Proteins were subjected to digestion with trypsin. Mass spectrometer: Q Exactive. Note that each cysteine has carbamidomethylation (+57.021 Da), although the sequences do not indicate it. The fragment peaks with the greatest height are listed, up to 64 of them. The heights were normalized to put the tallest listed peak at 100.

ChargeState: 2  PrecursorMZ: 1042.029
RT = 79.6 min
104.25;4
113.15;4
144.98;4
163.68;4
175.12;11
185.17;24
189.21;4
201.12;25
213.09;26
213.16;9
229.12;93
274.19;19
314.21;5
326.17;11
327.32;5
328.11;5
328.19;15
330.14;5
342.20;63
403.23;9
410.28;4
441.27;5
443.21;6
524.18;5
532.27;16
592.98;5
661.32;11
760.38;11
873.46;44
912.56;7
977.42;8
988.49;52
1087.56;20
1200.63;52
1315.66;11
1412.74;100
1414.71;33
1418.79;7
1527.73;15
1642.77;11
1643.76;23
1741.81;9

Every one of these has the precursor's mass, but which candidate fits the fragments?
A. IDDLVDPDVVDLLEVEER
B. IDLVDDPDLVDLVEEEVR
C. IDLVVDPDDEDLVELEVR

Select B (IDLVDDPDLVDLVEEEVR). Matched b and y ions per candidate: 8 for A, 17 for B and 7 for C.

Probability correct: 0.99
Fragment assignments:
| m/z | ion |
|---|---|
| 175.12 | y1 |
| 274.19 | y2 |
| 403.23 | y3 |
| 532.27 | y4 |
| 661.32 | y5 |
| 760.38 | y6 |
| 873.46 | y7 |
| 988.49 | y8 |
| 1087.56 | y9 |
| 1200.63 | y10 |
| 1315.66 | y11 |
| 1412.74 | y12 |
| 1527.73 | y13 |
| 1642.77 | y14 |
| 229.12 | b2 |
| 342.20 | b3 |
| 441.27 | b4 |
| 201.12 | a2 |
| 314.21 | a3 |
| 185.17 | LV-CO internal |
| 213.09 | DP internal |
| 213.16 | LV internal |
| 326.17 | PDL internal |
| 328.11 | DDP internal |
| 328.19 | DLV internal |
| 443.21 | DLVD internal |